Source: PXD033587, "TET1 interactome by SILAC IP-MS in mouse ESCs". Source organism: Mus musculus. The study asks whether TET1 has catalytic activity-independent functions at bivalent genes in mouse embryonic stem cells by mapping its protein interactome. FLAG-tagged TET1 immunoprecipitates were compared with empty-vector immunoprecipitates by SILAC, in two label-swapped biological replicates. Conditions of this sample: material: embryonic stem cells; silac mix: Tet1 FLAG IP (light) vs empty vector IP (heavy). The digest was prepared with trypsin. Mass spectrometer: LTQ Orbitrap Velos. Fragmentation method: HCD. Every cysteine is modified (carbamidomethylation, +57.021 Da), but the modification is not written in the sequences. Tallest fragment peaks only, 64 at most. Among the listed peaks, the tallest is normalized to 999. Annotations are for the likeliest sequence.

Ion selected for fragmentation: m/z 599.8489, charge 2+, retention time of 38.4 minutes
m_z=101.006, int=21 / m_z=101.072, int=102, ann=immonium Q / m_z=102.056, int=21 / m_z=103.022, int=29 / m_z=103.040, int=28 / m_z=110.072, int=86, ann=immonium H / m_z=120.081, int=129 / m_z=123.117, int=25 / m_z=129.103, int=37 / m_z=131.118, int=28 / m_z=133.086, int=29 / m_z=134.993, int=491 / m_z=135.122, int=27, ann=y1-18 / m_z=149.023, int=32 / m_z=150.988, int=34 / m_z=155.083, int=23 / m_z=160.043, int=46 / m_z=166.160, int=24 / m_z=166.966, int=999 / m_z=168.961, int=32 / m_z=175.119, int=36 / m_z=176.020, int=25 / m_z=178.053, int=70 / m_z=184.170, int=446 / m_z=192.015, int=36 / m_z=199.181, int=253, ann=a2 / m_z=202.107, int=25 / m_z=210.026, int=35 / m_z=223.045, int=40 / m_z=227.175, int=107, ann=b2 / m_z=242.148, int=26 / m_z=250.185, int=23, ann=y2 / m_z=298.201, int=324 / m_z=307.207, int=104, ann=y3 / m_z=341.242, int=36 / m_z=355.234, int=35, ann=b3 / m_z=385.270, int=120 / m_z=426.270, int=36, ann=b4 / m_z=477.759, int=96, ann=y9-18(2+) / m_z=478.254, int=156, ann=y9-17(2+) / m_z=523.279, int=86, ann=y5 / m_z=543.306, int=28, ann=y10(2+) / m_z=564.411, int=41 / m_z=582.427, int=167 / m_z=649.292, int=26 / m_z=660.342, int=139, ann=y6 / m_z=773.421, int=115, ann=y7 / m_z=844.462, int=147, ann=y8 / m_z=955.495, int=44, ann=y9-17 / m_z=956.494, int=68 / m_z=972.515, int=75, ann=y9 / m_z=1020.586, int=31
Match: LLQALHTDGPK[Label:13C(6)] 99%
Theoretical neutral mass: 1197.6813 Da; Error: +1.6 ppm; Intensity explained: 32%; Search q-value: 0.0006; Precursor neutral mass: 1197.683 Da